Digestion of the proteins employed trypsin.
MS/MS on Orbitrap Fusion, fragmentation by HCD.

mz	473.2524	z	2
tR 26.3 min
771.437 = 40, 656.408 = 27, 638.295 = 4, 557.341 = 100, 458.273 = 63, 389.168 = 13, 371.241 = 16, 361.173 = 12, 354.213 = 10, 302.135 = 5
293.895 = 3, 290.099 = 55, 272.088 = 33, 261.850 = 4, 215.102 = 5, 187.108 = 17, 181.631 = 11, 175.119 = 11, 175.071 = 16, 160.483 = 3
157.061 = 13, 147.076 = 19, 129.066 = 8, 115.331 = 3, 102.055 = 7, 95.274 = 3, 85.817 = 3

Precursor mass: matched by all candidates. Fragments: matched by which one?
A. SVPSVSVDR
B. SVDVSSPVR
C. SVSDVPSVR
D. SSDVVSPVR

D, that is, SSDVVSPVR. b and y ion matches: 2 for A, 5 for B, 5 for C and 9 for D.

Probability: 99%
Assignments:
ion	m/z
y1	175.119
y3	371.241
y4	458.273
y5	557.341
y6	656.408
y7	771.437
b2	175.071
b3	290.099
b4	389.168
y3-NH3	354.213
b2-H2O	157.061
b3-H2O	272.088
a2	147.076
a4	361.173
int VS	187.108
int DV	215.102
int SDV	302.135